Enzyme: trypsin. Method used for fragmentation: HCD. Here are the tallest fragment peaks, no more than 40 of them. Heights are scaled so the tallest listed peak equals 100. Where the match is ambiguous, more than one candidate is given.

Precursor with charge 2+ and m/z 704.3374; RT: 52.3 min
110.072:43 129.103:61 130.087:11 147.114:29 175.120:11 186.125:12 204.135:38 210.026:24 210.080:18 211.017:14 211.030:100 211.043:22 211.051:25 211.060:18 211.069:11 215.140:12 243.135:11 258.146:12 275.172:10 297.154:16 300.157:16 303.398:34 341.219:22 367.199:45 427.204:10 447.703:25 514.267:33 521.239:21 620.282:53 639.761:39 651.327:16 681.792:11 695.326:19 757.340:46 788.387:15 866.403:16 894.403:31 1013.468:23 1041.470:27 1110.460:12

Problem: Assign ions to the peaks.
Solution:
- y1 +K, 147.114
- y2 +G, 204.135
- y3 +Y, 367.199
- y4 +F, 514.267
- y5 +H, 651.327
- y6 +H, 788.387
- b6, 620.282
- b7 +H, 757.340
- b8 +H, 894.403
- b8 2+, 447.703
- b9 +F, 1041.470
- b9 2+, 521.239
- y1-H2O, 129.103
- y1-NH3, 130.087
- y2-H2O, 186.125
- a8, 866.403
- a9, 1013.468
- prec-H2O 2+, 695.326
- H immonium, 110.072

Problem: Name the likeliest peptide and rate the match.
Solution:
1) GSFRGDHHFYGK	0.99

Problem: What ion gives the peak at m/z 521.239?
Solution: That peak, m/z 521.239, is b9 2+: the first 9 residues (GSFRGDHHF), charge 2+.